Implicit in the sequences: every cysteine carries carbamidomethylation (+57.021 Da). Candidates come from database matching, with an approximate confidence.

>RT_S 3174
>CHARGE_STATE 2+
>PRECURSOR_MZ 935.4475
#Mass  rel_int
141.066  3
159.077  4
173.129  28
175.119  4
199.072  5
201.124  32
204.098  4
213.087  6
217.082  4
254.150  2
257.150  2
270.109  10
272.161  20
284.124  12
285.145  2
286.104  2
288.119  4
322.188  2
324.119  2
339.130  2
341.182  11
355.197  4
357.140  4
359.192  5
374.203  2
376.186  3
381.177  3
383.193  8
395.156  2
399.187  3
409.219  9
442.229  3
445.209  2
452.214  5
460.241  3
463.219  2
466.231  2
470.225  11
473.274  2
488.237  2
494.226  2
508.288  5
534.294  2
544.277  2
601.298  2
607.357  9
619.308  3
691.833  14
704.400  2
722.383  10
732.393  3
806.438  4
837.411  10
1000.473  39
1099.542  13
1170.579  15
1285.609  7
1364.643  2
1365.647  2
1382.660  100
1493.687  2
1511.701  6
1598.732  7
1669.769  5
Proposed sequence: SIASEPDAVYDDVVSFR
Reliability: 99%
Alternatives: nothing close
Mods: none; Chemical formula: C82H124N20O30; Error: +0.7 ppm; Share of listed intensity explained: 86%; Bonds covered: 15 of 16; Source protein: 3-isopropylmalate dehydratase large subunit (leuC, P54384); Position in protein: 265-281; Order not fixed by the main ion series: S1-I2
Fragment annotation:
* 141.066 = int. AS-H2O
* 159.077 = int. AS
* 173.129 = a2
* 175.119 = y1
* 199.072 = int. SE-H2O
* 201.124 = b2
* 213.087 = int. PD
* 217.082 = int. SE
* 254.150 = b3-H2O
* 270.109 = int. ASE-H2O
* 272.161 = b3
* 284.124 = int. PDA
* 288.119 = int. ASE
* 322.188 = y2
* 341.182 = b4-H2O
* 359.192 = b4
* 383.193 = int. PDAV
* 409.219 = y3
* 460.241 = a5
* 470.225 = b5-H2O
* 488.237 = b5
* 508.288 = y4
* 607.357 = y5
* 691.833 = y12++
* 722.383 = y6
* 837.411 = y7
* 1000.473 = y8
* 1099.542 = y9
* 1170.579 = y10
* 1285.609 = y11
* 1364.643 = y12-H2O
* 1365.647 = y12-H2O 13C
* 1382.660 = y12
* 1493.687 = y13-H2O
* 1511.701 = y13
* 1598.732 = y14
* 1669.769 = y15

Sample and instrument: Sample source (organism): Synechocystis sp. PCC 6803 substr. GT-I. The digest was prepared with trypsin. The measurements used Q Exactive HF as the mass spectrometer and HCD for fragmentation.